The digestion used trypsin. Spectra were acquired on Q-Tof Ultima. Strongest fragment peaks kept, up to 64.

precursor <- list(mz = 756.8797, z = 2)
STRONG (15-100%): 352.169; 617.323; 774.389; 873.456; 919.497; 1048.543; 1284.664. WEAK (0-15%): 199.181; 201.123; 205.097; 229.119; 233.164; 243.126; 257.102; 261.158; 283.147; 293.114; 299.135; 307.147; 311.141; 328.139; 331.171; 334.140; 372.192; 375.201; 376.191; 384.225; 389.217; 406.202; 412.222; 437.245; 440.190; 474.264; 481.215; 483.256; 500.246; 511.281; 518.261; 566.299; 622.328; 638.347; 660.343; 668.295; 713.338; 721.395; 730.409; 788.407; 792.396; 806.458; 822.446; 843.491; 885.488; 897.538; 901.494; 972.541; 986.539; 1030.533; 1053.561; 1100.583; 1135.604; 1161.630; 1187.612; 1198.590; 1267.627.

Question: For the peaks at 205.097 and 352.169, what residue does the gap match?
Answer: The step is 147.072; phenylalanine (F) has residue mass 147.068 and matches it.

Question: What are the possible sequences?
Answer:
1. GFFIEPTVFSNVR | 0.99

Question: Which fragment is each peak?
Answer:
mz,ion
919.50,y8
1048.54,y9
774.39,b7-H2O
873.46,b8-H2O
352.17,b3
622.33,y5
1161.63,y10
201.12,int(TV)
233.16,int(FI-CO)
1030.53,y9-H2O
205.10,b2
822.45,y7
721.40,y6
261.16,int(FI)
792.40,b7
901.49,y8-H2O

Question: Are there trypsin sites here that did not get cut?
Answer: It has none.